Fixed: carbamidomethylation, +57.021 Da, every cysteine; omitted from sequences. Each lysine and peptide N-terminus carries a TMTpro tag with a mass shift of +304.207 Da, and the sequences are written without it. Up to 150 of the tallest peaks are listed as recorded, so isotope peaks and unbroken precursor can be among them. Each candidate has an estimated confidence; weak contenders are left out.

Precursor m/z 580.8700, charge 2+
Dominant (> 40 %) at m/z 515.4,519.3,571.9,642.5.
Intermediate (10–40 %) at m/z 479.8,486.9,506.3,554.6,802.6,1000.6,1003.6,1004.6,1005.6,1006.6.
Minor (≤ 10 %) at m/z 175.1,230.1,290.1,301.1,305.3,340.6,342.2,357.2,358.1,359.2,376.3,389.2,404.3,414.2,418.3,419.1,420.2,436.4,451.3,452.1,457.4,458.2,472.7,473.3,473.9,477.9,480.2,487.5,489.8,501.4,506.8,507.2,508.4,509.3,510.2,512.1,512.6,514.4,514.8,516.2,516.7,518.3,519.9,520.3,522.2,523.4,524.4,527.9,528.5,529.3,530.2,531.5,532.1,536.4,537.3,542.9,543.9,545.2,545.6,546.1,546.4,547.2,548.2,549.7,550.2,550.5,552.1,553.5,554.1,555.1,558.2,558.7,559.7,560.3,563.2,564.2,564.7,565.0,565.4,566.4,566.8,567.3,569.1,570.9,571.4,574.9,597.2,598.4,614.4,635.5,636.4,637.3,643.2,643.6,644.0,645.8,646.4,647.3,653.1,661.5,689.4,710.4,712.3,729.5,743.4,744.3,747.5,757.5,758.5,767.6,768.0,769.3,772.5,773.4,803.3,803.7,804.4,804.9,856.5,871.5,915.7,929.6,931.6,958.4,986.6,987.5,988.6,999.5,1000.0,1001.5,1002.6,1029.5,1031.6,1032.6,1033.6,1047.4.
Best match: VDLGILAR
ID confidence: high, 99%
Calculated monoisotopic mass: 1159.7249 Da | From protein: Alpha-galactosidase (KY5_7146, A0A291QL16) | Residues: 504-511 | Measured neutral mass: 1159.725 Da
Peaks accounted for:
* 342.2 = y3-NH3
* 404.3 = b1
* 519.3 = b2
* 529.3 = y5
* 530.2 = y5 isotope
* 571.9 = parent-H2O²⁺
* 642.5 = y6
* 689.4 = b4
* 757.5 = y7
* 758.5 = y7 isotope
* 802.6 = b5
* 915.7 = b6
* 986.6 = b7
* 987.5 = b7 isotope

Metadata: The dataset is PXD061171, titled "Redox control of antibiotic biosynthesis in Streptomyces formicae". Source organism: Streptomyces formicae. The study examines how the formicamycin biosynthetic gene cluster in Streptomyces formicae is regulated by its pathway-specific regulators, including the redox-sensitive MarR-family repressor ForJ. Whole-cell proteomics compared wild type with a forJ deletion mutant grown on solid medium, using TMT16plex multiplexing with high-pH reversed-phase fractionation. Sample details: material: whole-cell biomass; medium: SFM agar; time: 5 days growth. The protease used was trypsin. Acquisition: CID on Orbitrap Eclipse. Fragment m/z values are accurate only to about 0.5.